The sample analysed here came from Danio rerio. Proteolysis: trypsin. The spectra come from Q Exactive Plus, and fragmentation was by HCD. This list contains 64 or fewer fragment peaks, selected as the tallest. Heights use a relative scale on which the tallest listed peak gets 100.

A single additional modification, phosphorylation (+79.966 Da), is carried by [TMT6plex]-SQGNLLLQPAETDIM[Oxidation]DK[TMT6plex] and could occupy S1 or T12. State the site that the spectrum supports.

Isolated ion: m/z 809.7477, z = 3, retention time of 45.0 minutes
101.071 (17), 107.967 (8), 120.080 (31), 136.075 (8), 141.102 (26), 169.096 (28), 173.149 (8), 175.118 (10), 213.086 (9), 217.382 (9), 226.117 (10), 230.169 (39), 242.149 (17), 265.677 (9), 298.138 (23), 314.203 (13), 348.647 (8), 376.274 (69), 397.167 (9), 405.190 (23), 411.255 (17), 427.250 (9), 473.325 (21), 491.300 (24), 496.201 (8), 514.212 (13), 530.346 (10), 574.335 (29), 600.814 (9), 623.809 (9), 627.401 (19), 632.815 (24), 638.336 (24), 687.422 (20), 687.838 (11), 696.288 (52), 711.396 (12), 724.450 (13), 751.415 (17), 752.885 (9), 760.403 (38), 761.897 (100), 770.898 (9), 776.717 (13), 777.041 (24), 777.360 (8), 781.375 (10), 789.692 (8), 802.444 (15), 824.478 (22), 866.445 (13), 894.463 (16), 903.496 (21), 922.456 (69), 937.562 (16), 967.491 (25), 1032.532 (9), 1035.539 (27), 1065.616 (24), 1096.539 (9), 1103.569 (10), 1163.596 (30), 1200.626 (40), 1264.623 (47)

The modification lies on S1, hence [TMT6plex]-S[Phospho]QGNLLLQPAETDIM[Oxidation]DK[TMT6plex]. The site that agrees with b4 at 696.288, b6 at 922.456 and y9 at 1264.623 is S1 and not T12.

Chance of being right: 99%
Assigned peaks:
imm. Q	101.071
int(PA-CO)	141.102
int(PA)	169.096
int(QP)	226.117
whole tag	230.169
int(LQ)	242.149
int(PAE)	298.138
y1	376.274
b1	397.167
b2-H3PO4	427.250
y2	491.300
int(PAETD)	514.212
y3-CH4SO	574.335
y9-CH4SO²⁺	600.814
y9-H2O²⁺	623.809
y9²⁺	632.815
y3	638.336
y4-CH4SO	687.422
y10-H2O²⁺	687.838
b4	696.288
b5-H3PO4	711.396
y4	751.415
y5-CH4SO	802.444
b6-H3PO4	824.478
y5	866.445
a6	894.463
y6-CH4SO	903.496
b6	922.456
b7-H3PO4	937.562
y6	967.491
y7-CH4SO	1032.532
b7	1035.539
b8-H3PO4	1065.616
y7	1096.539
y8-CH4SO	1103.569
b8	1163.596
y9-CH4SO	1200.626
y9	1264.623